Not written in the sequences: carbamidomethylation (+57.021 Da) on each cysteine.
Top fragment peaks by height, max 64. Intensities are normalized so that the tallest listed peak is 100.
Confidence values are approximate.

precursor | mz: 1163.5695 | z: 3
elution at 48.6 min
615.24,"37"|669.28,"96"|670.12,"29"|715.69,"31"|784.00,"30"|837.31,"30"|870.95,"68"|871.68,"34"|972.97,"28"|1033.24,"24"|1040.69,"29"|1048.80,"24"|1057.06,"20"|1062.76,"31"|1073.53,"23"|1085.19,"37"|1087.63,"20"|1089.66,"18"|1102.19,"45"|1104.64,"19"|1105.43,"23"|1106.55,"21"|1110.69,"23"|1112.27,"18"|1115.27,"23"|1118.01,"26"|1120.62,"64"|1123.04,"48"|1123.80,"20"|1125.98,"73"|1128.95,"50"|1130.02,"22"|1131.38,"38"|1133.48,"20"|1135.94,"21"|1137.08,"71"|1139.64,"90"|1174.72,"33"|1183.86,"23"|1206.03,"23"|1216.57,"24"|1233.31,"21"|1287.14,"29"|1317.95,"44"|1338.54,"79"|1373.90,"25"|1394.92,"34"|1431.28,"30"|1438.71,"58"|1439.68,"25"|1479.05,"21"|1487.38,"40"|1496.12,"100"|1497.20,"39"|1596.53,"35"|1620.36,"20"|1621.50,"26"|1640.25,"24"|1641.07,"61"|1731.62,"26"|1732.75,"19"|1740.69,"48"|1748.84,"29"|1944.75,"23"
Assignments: 1496.12: y28++ | 669.28: y6 | 1338.54: y25++ | 1125.98: y32+++ | 870.95: y17++ | 1438.71: y27++ | 1128.95: y22++ | 1740.69: y17 | 1317.95: b25++ | 1131.38: b21++ | 1085.19: y21++ | 1596.53: y30++ | 1394.92: y26++ | 1174.72: b22++ | 1748.84: b16 | 670.12: y6 M+1 | 972.97: b18++ | 1216.57: b11-NH3 | 1640.25: y31++ | 1105.43: b10 | 1944.75: b18 | 1087.63: b10-H2O or y31-H2O+++
Ranking:
  IPSTVDSNYQQSSVNQPVNAMSSQAAN[+0.9840]ARPTPK: 0.50
  IPSTVDSNYQQSSVNQPVN[+0.9840]AMSSQAANARPTPK: 0.20
  IPSTVDSNYQQSSVNQPVNAMSSQ[+0.9840]AANARPTPK: 0.15
The peaks do not settle the modification site.
Observed mass: 3487.687 Da

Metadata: The digesting enzyme was trypsin. Fragmentation method: CID. Expect fragment mass errors of up to 0.5 m/z.